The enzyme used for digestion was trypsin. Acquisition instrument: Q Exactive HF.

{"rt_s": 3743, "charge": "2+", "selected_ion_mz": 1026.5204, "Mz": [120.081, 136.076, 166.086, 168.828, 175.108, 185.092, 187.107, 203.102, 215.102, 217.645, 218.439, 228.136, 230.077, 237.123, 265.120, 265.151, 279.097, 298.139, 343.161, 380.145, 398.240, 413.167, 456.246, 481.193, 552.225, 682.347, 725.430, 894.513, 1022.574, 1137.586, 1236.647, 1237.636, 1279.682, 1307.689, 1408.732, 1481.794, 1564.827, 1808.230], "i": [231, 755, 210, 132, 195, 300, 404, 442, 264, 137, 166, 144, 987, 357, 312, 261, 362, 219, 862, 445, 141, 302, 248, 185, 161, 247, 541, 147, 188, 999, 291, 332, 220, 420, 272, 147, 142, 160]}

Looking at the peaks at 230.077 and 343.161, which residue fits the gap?
The residue mass of leucine or isoleucine (L/I) is 113.084, which matches the gap of 113.084.

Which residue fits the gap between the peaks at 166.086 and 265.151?
The spacing comes out at 99.065. That corresponds to valine (V), residue mass 99.068.

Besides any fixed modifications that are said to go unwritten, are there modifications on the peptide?
None to report.

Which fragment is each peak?
166.086 → y1
265.151 → y2
230.077 → b2
343.161 → b3
456.246 → b4
725.430 → b6
1022.574 → b9
1137.586 → b10
1236.647 → b11
1307.689 → b12
1408.732 → b13
175.108 → internal-TT-CO
185.092 → internal-TT-H2O
187.107 → internal-DV-CO
203.102 → internal-TT
215.102 → internal-DV
228.136 → internal-NL
237.123 → internal-TY-CO
265.120 → internal-TY
279.097 → internal-YD
298.139 → internal-PAE
380.145 → internal-TYD
413.167 → internal-PAED
481.193 → internal-TTYD
120.081 → Imm-F
136.076 → Imm-Y

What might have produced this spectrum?
DNLILRPAEDVATTYDVF (0.99)

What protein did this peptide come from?
Long-chain fatty acid-CoA ligase (Aud_000970, A0A8E0QH47, Aspergillus udagawae), residues 42 to 59 (shared; other genes: 6).

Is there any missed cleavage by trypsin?
Missed cleavages: none.

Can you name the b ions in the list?
b2, b3, b4, b6, b9, b10, b11, b12 and b13.